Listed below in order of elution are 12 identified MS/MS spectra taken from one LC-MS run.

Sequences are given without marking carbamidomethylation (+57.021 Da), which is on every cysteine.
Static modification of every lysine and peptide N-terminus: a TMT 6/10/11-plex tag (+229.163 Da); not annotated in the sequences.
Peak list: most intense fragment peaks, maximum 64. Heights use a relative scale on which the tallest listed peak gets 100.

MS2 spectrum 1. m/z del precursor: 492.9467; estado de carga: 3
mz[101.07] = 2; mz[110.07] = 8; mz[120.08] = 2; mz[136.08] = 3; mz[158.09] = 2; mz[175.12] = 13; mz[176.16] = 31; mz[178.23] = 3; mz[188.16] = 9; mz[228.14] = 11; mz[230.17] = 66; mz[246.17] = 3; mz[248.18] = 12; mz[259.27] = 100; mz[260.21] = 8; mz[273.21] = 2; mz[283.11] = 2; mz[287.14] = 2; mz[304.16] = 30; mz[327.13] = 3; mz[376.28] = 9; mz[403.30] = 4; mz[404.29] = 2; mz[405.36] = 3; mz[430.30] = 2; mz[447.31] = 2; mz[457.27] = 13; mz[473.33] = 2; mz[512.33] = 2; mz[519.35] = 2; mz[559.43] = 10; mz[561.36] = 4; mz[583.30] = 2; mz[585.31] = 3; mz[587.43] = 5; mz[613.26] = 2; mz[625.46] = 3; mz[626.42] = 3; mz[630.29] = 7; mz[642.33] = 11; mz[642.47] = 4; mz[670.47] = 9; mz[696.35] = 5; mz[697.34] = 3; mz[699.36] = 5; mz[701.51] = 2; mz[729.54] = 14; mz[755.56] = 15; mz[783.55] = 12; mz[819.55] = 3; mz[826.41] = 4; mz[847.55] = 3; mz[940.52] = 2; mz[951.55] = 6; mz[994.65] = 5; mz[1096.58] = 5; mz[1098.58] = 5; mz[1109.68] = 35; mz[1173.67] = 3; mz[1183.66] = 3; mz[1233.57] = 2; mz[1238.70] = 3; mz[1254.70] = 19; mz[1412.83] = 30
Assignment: KM[Oxidation]IPNDER (confidence 90%)
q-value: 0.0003 | Protein: Probable queuosine precursor transporter (ypdP, P54163) | Precursor neutral mass: 1475.818 Da | Stretches of unproven order: M2-I3, P4-D6
Fragment matches: 230.17 is tag ion; 1109.68 is b6-CH4SO; 304.16 is y2; 175.12 is y1; 783.55 is b3-CH4SO; 559.43 is a1; 670.47 is b2-CH4SO; 630.29 is y5; 587.43 is b1; 994.65 is b5-CH4SO; 826.41 is y7-CH4SO; 819.55 is a3; 1173.67 is b6; 847.55 is b3; 158.09 is y1-NH3; 287.14 is y2-NH3; 613.26 is y5-NH3

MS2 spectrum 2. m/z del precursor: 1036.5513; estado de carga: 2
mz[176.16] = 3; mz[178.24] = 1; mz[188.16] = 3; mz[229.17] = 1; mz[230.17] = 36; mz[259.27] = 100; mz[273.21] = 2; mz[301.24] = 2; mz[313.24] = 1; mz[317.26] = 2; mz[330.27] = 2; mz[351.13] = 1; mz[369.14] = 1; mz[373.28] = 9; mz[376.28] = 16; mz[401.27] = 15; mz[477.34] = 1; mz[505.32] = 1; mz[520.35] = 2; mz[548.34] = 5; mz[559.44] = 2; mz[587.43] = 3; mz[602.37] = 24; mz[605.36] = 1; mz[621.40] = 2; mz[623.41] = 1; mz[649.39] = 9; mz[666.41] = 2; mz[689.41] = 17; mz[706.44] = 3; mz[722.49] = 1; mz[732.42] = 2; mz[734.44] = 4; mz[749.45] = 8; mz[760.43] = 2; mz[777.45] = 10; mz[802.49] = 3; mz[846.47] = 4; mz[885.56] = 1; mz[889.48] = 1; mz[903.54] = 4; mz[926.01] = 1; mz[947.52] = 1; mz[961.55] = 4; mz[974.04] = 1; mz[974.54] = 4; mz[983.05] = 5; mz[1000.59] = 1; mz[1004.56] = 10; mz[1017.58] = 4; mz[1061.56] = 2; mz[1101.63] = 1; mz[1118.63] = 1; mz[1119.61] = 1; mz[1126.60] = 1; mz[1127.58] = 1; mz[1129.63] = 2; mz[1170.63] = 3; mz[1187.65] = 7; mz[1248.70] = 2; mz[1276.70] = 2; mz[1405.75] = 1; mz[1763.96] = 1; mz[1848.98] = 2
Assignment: KYYSEFESGM[Oxidation]K (confidence 90%)
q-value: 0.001 | Protein: Pyruvate carboxylase (pyc, Q9KWU4) | Precursor neutral mass: 2071.088 Da | Stretches of unproven order: Y2-S4, S8-M10
Fragment matches: 230.17 is tag ion; 376.28 is y1; 1004.56 is parent-CH4SO 2+; 587.43 is b1; 1276.70 is b6; 1248.70 is a6; 559.44 is a1; 1129.63 is b5; 722.49 is a2; 1101.63 is a5; 1405.75 is b7; 1000.59 is b4; 885.56 is a3

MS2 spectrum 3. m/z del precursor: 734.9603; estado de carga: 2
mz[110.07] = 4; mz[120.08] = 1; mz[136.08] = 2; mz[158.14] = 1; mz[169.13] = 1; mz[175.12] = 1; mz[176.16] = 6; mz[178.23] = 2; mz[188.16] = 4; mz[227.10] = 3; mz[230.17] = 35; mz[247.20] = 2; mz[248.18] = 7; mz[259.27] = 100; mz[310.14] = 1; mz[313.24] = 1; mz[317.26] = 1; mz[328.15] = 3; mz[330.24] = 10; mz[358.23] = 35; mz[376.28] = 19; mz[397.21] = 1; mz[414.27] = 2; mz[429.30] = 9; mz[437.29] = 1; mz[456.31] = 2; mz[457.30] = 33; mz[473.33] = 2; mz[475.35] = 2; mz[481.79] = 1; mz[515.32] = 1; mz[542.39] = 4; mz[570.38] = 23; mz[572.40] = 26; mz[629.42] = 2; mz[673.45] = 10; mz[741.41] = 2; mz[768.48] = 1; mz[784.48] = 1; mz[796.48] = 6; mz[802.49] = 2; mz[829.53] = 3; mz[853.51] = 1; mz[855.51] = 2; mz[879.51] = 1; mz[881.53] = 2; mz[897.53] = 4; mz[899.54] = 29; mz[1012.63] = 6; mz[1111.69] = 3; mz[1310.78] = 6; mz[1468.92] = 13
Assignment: QVLPETPVK (confidence 99%)
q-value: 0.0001 | Protein: HTH-type transcriptional regulator YodB (yodB, O34844) | Precursor neutral mass: 1467.906 Da | Stretches of unproven order: none
Fragment matches: 358.23 is b1; 230.17 is tag ion; 457.30 is b2; 899.54 is y6; 572.40 is y3; 570.38 is b3; 376.28 is y1; 1468.92 is parent; 330.24 is a1; 673.45 is y4; 429.30 is a2; 1012.63 is y7; 796.48 is b5; 542.39 is a3; 897.53 is b6; 328.15 is int. PET; 227.10 is int. PE; 1111.69 is y8; 802.49 is y5; 475.35 is y2; 881.53 is y6-H2O; 310.14 is int. PET-H2O; 784.48 is y5-H2O; 768.48 is a5; 879.51 is b6-H2O

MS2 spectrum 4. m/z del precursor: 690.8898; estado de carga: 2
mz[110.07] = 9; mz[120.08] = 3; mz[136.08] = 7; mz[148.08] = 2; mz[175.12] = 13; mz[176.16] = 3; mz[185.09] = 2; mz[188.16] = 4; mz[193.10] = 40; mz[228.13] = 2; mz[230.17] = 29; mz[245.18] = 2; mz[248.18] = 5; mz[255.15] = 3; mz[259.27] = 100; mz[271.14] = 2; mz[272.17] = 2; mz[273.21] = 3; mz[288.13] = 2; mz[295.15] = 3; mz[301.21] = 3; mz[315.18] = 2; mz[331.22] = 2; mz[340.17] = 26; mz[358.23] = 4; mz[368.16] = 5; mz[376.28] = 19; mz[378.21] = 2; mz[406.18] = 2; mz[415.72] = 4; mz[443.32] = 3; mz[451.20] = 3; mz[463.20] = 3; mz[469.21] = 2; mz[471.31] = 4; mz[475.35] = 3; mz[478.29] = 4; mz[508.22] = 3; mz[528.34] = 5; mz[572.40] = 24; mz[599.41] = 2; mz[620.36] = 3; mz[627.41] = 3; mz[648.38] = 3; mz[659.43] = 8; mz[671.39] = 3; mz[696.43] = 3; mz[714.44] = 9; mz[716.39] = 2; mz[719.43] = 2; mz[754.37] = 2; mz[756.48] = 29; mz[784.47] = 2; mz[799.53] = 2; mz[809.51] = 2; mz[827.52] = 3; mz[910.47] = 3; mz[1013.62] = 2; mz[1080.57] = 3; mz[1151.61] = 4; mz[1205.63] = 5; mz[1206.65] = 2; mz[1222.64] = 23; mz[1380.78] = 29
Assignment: AGIGVSLYTDR (confidence 90%)
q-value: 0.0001 | Protein: Uncharacterized protein YlbL (ylbL, O34470) | Precursor neutral mass: 1379.765 Da | Stretches of unproven order: Y8-D10
Fragment matches: 1380.78 is parent; 230.17 is tag ion; 175.12 is y1; 714.44 is b6; 136.08 is Y immonium; 528.34 is b4; 358.23 is b2; 471.31 is b3; 443.32 is a3; 627.41 is b5; 301.21 is b1; 910.47 is y8; 827.52 is b7; 696.43 is b6-H2O; 1080.57 is y10; 273.21 is a1; 599.41 is a5; 754.37 is y6; 809.51 is b7-H2O; 799.53 is a7; 1206.65 is b10

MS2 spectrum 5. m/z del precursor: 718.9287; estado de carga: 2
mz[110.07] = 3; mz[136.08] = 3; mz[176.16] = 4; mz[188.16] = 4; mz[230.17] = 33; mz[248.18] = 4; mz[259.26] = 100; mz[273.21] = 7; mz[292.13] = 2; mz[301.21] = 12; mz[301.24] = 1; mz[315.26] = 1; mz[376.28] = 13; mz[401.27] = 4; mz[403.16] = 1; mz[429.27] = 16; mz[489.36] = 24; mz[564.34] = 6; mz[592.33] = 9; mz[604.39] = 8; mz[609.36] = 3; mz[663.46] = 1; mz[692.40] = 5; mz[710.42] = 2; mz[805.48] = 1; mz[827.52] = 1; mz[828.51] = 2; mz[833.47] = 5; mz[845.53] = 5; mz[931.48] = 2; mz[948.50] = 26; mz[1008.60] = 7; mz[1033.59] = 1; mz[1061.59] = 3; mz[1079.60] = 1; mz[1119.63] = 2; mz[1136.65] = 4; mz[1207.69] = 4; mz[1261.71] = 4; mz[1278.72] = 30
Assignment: AQYQLDLK (confidence 99%)
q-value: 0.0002 | Protein: Purine nucleoside phosphorylase YlmD (ylmD, O31726) | Precursor neutral mass: 1435.843 Da | Stretches of unproven order: Q4-L5
Fragment matches: 230.17 is tag ion; 948.50 is b6; 489.36 is y2; 429.27 is b2; 376.28 is y1; 301.21 is b1; 592.33 is b3; 604.39 is y3; 1008.60 is y6; 273.21 is a1; 564.34 is a3; 833.47 is b5; 845.53 is y5; 401.27 is a2; 1136.65 is y7; 1061.59 is b7; 136.08 is Y immonium; 931.48 is b6-NH3; 828.51 is y5-NH3; 710.42 is parent-NH3 2+; 1119.63 is y7-NH3; 292.13 is int. QY; 805.48 is a5; 1033.59 is a7; 827.52 is y5-H2O

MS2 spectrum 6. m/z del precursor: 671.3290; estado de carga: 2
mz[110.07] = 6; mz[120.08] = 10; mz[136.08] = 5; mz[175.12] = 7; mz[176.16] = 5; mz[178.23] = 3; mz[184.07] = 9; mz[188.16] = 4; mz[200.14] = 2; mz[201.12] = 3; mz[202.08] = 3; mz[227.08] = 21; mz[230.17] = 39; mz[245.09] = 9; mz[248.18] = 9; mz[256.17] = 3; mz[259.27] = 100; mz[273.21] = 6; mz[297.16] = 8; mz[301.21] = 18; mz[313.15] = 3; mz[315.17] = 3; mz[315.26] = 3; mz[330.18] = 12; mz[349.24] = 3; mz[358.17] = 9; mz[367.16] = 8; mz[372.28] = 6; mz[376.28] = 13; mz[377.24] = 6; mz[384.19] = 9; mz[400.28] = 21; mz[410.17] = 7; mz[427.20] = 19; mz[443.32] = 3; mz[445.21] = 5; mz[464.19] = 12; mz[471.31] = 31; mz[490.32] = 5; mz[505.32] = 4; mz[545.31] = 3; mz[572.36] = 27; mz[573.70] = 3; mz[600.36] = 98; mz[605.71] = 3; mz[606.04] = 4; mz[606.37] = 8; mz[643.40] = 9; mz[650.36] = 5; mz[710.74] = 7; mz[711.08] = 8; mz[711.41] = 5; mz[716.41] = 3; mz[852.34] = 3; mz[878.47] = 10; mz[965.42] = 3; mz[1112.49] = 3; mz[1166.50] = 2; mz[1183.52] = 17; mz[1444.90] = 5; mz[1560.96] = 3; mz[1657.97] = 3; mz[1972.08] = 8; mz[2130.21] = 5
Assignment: FICLDCER (confidence 90%)
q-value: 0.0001 | Protein: Anti-sigma-G factor Gin (csfB, P37534) | Precursor neutral mass: 1340.643 Da | Stretches of unproven order: L4-D5, C6-E7
Fragment matches: 230.17 is tag ion; 464.19 is y3; 120.08 is F immonium; 878.47 is b5; 175.12 is y1; 377.24 is b1; 650.36 is b3; 490.32 is b2; 852.34 is y6; 965.42 is y7; 349.24 is a1

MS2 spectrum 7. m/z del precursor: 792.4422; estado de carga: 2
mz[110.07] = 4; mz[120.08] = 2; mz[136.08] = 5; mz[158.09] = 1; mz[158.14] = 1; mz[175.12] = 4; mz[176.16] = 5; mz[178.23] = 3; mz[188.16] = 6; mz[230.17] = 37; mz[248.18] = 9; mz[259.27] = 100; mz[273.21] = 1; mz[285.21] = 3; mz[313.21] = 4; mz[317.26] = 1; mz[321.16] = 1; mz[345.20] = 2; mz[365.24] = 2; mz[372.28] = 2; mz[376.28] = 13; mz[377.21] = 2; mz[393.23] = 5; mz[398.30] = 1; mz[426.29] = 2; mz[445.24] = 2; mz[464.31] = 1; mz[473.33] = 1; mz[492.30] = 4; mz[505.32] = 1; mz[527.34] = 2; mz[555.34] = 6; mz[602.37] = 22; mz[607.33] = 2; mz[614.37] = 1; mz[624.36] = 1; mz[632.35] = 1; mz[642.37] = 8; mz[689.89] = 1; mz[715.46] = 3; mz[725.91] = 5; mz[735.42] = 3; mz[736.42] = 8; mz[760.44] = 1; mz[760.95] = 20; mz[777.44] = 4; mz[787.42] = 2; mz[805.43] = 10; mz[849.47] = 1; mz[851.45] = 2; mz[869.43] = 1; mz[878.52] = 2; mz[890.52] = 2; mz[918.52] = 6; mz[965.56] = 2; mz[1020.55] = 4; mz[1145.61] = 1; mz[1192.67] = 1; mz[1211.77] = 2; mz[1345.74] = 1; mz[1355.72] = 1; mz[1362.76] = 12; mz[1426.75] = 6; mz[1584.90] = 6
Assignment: M[Oxidation]LESYLPEK (confidence 90%)
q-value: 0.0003 | Protein: Uncharacterized oxidoreductase YcsN (ycsN, P42972) | Precursor neutral mass: 1582.870 Da | Stretches of unproven order: L2-E3
Fragment matches: 230.17 is tag ion; 602.37 is y3; 376.28 is y1; 805.43 is b5-CH4SO; 642.37 is b4-CH4SO; 555.34 is b3-CH4SO; 918.52 is b6-CH4SO; 136.08 is Y immonium; 715.46 is y4; 377.21 is b1; 426.29 is b2-CH4SO; 965.56 is y6; 878.52 is y5; 505.32 is y2; 869.43 is b5

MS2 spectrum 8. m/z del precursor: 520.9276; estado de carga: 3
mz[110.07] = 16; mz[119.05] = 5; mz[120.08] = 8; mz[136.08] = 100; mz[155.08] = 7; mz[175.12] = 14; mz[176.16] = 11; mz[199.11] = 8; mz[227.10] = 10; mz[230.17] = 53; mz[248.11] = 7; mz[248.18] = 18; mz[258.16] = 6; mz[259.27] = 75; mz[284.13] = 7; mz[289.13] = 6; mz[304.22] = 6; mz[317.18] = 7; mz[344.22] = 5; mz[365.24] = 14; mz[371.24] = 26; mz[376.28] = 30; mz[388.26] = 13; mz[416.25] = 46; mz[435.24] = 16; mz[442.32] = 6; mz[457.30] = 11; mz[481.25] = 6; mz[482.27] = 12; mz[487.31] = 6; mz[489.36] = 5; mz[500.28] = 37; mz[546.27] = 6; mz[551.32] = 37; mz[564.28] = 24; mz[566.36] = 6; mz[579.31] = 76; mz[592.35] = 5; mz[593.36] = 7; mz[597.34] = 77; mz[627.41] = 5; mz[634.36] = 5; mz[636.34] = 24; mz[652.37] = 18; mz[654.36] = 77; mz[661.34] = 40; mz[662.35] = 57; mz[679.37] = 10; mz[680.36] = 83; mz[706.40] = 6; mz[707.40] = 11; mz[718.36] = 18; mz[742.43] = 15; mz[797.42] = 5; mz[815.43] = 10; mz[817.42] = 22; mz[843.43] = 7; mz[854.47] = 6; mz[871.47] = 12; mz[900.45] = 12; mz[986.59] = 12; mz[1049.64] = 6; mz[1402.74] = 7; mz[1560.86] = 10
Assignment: WYTYGPELM[Oxidation]R (confidence 99%)
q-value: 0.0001 | Protein: Proline--tRNA ligase (proS, O31755) | Precursor neutral mass: 1559.761 Da | Stretches of unproven order: L8-M9
Fragment matches: 136.08 is Y immonium; 680.36 is b3; 654.36 is y6-CH4SO; 597.34 is y5-CH4SO; 579.31 is b2; 662.35 is b3-H2O; 230.17 is tag ion; 416.25 is b1; 661.34 is y5; 500.28 is y4-CH4SO; 551.32 is a2; 371.24 is y3-CH4SO; 564.28 is y4; 817.42 is y7-CH4SO; 718.36 is y6; 652.37 is a3; 435.24 is y3; 175.12 is y1; 388.26 is a1; 900.45 is b5; 815.43 is a4; 227.10 is int. PE; 199.11 is int. PE-CO; 284.13 is int. GPE; 155.08 is int. GP; 843.43 is b4; 546.27 is y4-H2O; 258.16 is y2-CH4SO

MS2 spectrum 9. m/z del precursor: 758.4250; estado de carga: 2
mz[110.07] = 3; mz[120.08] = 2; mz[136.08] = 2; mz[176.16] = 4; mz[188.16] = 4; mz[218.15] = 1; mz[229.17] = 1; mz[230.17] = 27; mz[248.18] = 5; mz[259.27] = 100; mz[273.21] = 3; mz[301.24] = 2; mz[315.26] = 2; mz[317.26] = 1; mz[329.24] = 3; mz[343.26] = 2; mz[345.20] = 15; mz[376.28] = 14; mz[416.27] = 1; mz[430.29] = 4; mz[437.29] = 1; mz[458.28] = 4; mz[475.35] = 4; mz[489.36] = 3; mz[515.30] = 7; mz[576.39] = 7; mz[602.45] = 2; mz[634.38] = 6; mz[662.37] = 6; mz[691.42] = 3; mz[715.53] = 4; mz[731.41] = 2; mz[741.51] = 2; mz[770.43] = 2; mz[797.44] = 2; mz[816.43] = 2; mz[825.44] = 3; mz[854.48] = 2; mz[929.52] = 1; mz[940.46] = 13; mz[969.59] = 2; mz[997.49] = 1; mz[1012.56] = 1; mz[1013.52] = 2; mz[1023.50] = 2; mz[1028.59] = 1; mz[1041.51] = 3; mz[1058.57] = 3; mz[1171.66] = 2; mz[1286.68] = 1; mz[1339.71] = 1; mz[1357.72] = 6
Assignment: DLGFYDTVK (confidence 99%)
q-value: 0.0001 | Protein: Protein SspF (sspF, P37549) | Precursor neutral mass: 1514.835 Da | Stretches of unproven order: none
Fragment matches: 230.17 is tag ion; 345.20 is b1; 376.28 is y1; 940.46 is b6; 576.39 is y3; 515.30 is b3; 634.38 is a4; 662.37 is b4; 458.28 is b2; 430.29 is a2; 475.35 is y2; 1041.51 is b7; 1058.57 is y7; 691.42 is y4; 825.44 is b5; 854.48 is y5; 136.08 is Y immonium; 1171.66 is y8; 120.08 is F immonium; 1013.52 is a7; 797.44 is a5; 1023.50 is b7-H2O

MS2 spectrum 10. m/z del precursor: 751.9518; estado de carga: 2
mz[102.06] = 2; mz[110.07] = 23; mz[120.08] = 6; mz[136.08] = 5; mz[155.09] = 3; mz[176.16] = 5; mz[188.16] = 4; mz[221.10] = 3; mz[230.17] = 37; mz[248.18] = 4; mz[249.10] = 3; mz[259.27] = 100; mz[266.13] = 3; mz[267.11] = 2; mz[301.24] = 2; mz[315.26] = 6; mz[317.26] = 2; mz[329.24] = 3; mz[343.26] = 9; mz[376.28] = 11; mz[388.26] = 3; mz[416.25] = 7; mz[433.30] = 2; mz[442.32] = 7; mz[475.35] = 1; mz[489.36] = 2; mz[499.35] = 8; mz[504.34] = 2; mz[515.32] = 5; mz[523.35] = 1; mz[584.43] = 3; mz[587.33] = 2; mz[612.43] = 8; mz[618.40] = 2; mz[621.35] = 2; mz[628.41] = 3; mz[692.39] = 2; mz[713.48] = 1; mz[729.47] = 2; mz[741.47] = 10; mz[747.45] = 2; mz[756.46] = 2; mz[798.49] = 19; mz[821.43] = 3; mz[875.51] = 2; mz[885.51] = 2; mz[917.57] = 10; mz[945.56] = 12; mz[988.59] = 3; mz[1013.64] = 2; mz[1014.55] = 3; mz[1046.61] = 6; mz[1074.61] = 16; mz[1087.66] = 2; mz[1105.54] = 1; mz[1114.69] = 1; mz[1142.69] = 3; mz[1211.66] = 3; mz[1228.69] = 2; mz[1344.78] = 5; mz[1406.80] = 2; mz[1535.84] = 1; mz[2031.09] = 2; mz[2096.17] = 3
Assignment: WVIQEEIK (confidence 90%)
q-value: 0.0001 | Protein: Uncharacterized protein YdhK (ydhK, O05503) | Precursor neutral mass: 1501.889 Da | Stretches of unproven order: none
Fragment matches: 230.17 is tag ion; 376.28 is y1; 416.25 is b1; 515.32 is b2; 988.59 is y6; 388.26 is a1; 1014.55 is b6; 628.41 is b3; 489.36 is y2; 875.51 is y5; 1087.66 is y7; 885.51 is b5; 618.40 is y3; 747.45 is y4; 102.06 is E immonium; 756.46 is b4

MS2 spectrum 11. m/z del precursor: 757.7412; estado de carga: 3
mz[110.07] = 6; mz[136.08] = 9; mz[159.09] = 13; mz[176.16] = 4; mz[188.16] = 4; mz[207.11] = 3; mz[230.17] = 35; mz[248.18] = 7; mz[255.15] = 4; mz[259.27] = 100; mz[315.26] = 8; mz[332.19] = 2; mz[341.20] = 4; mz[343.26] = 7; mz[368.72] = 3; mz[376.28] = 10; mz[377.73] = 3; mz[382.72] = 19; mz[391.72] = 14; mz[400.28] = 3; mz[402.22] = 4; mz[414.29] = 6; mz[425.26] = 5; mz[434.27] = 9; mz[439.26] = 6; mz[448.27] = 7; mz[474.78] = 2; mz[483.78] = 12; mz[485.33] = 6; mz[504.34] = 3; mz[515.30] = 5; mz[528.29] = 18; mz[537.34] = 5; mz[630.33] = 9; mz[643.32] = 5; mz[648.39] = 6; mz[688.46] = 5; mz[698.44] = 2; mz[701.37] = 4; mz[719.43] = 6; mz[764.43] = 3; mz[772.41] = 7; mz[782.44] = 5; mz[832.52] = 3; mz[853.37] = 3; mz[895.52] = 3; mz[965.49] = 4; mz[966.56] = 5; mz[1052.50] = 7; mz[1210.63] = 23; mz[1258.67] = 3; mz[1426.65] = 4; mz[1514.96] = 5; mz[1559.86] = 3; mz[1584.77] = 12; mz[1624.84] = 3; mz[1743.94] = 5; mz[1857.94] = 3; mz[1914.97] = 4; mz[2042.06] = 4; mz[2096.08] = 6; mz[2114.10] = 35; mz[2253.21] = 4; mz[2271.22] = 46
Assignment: GDIDAAWEALKDGAQPR (confidence 90%)
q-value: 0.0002 | Protein: 2-isopropylmalate synthase (leuA, P94565) | Precursor neutral mass: 2270.202 Da | Stretches of unproven order: G1-D2, W7-K11, G13-R17
Fragment matches: 2271.22 is parent; 230.17 is tag ion; 528.29 is y5; 159.09 is W immonium; 630.33 is b4; 772.41 is b6; 515.30 is b3; 1743.94 is b12; 643.32 is y6; 402.22 is b2; 701.37 is b5; 255.15 is y2-NH3

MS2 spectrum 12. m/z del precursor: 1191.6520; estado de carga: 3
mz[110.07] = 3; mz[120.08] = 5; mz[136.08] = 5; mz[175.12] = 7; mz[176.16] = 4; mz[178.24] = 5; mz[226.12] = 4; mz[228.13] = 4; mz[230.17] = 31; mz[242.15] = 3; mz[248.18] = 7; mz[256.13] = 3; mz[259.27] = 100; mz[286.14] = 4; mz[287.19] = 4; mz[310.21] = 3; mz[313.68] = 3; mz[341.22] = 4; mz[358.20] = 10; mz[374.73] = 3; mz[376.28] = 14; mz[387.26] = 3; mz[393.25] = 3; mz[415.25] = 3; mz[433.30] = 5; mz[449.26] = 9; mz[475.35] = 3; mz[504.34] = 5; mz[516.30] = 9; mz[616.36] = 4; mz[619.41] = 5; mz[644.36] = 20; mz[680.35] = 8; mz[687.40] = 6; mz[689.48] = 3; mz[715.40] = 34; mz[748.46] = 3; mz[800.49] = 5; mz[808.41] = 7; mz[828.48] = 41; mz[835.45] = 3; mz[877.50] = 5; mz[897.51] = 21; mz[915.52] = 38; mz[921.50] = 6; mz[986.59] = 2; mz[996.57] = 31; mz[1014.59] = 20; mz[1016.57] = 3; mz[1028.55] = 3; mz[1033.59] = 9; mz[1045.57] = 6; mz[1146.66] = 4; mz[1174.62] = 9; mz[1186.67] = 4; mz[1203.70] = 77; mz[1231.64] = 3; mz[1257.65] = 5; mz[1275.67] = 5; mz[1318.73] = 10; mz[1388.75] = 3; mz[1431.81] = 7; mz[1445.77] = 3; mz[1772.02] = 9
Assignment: GQTQALSVCTLGALGDVQILDGLGVEESKR (confidence 99%)
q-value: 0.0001 | Protein: Polyribonucleotide nucleotidyltransferase (pnp, P50849) | Precursor neutral mass: 3571.934 Da | Stretches of unproven order: A13-D16, V17-I19, G22-L23, G24-V25, S28-K29
Fragment matches: 1203.70 is y9; 828.48 is b6; 915.52 is b7; 715.40 is b5; 230.17 is tag ion; 996.57 is b8-H2O; 897.51 is b7-H2O; 644.36 is b4; 1014.59 is b8; 1318.73 is y10; 1174.62 is b9; 1772.02 is y14; 516.30 is b3; 1033.59 is y7; 1431.81 is y11; 175.12 is y1; 687.40 is a5; 1275.67 is b10; 1257.65 is b10-H2O; 877.50 is y5; 619.41 is y3; 800.49 is a6; 286.14 is int. LGD; 341.22 is int. VQI; 616.36 is a4; 1186.67 is y9-NH3; 228.13 is int. VQ; 287.19 is b1; 748.46 is y4; 415.25 is b2; 242.15 is int. QI; 387.26 is a2; 1016.57 is y7-NH3; 374.73 is y4 2+; 1445.77 is b12; 1388.75 is b11; 310.21 is y3 2+; 986.59 is a8

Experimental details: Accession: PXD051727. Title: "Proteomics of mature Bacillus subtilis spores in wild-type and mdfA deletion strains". The material is from Bacillus subtilis PY79. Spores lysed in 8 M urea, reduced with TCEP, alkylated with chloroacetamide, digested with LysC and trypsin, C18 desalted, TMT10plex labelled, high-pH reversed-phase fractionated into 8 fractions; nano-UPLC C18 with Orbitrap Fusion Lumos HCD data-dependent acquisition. Sample conditions: strain: PY79; material: mature spores; extract: high pH reversed-phase peptide fraction; fraction: 4. Proteolysis was carried out with trypsin.